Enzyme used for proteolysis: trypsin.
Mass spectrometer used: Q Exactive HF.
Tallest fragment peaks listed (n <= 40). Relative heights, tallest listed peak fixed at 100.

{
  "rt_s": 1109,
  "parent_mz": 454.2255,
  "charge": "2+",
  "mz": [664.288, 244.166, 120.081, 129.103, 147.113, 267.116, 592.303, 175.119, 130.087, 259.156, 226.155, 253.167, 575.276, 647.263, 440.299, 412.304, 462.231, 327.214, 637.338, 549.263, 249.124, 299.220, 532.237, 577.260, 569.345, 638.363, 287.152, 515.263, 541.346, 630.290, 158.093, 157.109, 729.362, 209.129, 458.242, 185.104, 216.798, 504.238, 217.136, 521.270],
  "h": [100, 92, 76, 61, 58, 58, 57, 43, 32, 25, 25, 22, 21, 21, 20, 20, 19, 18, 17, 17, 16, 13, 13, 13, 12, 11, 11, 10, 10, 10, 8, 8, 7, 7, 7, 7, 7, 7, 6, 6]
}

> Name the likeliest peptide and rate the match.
{"RFMNDPK": 0.95}

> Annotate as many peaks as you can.
120.081,imm F
129.103,y1-18
130.087,y1-17
147.113,y1
226.155,y2-18
244.166,y2
287.152,b2-17
532.237,b4-17
549.263,b4
647.263,b5-17
664.288,b5
Further peaks fit a co-eluting peptide: RAVIESENSAER, charge 3, m/z 454.23; its peaks: y1 175.119, b3 327.214, b4 440.299, y4 462.231, b5 569.345